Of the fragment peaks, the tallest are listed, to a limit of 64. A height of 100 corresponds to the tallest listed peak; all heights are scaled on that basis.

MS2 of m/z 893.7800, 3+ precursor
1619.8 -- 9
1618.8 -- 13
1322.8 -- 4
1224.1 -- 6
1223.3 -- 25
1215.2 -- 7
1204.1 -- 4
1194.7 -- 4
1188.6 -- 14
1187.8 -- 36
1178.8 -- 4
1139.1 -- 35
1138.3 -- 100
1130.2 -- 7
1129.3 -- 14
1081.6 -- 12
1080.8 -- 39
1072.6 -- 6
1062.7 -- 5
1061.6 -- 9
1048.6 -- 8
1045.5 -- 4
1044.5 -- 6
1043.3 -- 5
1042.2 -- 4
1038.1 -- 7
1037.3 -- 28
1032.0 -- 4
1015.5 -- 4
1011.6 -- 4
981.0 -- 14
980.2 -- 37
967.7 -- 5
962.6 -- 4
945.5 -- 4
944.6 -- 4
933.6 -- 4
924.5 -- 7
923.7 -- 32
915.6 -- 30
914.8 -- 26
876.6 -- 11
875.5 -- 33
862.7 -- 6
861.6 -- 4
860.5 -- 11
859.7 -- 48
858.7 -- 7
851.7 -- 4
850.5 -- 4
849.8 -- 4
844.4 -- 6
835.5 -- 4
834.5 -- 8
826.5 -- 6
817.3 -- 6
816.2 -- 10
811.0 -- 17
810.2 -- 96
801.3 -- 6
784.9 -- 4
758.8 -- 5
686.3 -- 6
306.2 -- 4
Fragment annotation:
933.6  y8
1048.6  y9
1618.8  y14
810.2  y14^2
859.7  y15^2
923.7  y16^2
980.2  y17^2
1037.3  y18^2
1080.8  y19^2
1138.3  y20^2
1187.8  y21^2
1223.3  y22^2
306.2  b3
834.5  b8
962.6  b9
1061.6  b10
915.6  y8-H2O
850.5  y15-H2O^2
1129.3  y20-H2O^2
944.6  b9-H2O
945.5  b9-NH3
1044.5  b10-NH3
914.8  y16-H2O^2 or y16-NH3^2
835.5  b8 isotope
1045.5  b10-NH3 isotope
1062.7  b10 isotope
1619.8  y14 isotope
Plausible peptides:
#1 SFAVDSNIQVPAEC[+57.0215]IDIEDLSTKK | 90%
Elemental formula: C115H187N29O42S
Calculated monoisotopic mass: 2678.3109 Da
Intensity explained: 66%
Cleavages seen: 11 of 23
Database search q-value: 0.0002
Protein match: Aldehyde oxidase 1 (AOX1, Q9VF53)
Residues: 162-185

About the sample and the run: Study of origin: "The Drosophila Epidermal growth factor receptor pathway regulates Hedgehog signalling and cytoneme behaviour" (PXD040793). The sample is from Drosophila melanogaster. Larvae expressing UAS-Ihog-RFP or UAS-RFP (act-Gal4, Gal80ts, 18 h); RFP-Trap agarose immunoprecipitation; single SDS-PAGE gel slice, in-gel trypsin digestion; nanoLC C18 150 min gradient; LTQ-Orbitrap Velos DDA top20 CID. Recorded for this sample: material: whole larvae; genotype: act-Gal4, Gal80ts > UAS-Ihog-RFP; treatment: RFP-Trap pull-down of Ihog-RFP; time: 18 h transgene expression; extract: RFP-Trap immunoprecipitate. Proteins were proteolysed with trypsin. The peptide ions were fragmented by CID; the mass spectrometer was LTQ Orbitrap Velos. Fragments were measured at unit resolution, so match them within 0.5 m/z.